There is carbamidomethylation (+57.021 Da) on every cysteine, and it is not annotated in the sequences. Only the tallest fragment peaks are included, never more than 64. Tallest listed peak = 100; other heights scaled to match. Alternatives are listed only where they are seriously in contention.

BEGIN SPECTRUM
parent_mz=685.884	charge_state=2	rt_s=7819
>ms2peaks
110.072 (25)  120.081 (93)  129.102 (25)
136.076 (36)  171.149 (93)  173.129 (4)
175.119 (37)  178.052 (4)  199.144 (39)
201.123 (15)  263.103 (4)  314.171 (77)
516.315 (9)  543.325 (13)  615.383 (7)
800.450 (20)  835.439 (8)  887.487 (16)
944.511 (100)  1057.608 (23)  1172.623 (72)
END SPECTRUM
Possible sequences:
#1 VVDLGSNAVLVER | very strong, 99%
Modified residues: none | Calculated monoisotopic mass: 1369.7565 Da | Explained intensity: 69% | Backbone bonds with an ion: 8 of 12 | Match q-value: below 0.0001 | Source protein: GGDEF domain protein (PP_0165, Q88RG5) | Location: 81-93 | Taxon: Pseudomonas putida | Observed mass: 1369.753 Da | Order taken from the database: N7-A8, L10-E12
Annotation: a2 171.149, y1 175.119, b2 199.144, b3 314.171, y4 516.315, y5 615.383, y7 800.450, y8 887.487, y9 944.511, y10 1057.608, y11 1172.623

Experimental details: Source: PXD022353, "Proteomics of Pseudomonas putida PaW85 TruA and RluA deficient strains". Source organism: Pseudomonas putida KT2440. Experimental condition: strain: PaW85 (KT2440 isogenic); material: whole cells; genotype: wild type; medium: M9 glucose + casamino acids; time: mid-log phase. Digestion: trypsin. Spectrometer: LTQ Orbitrap XL.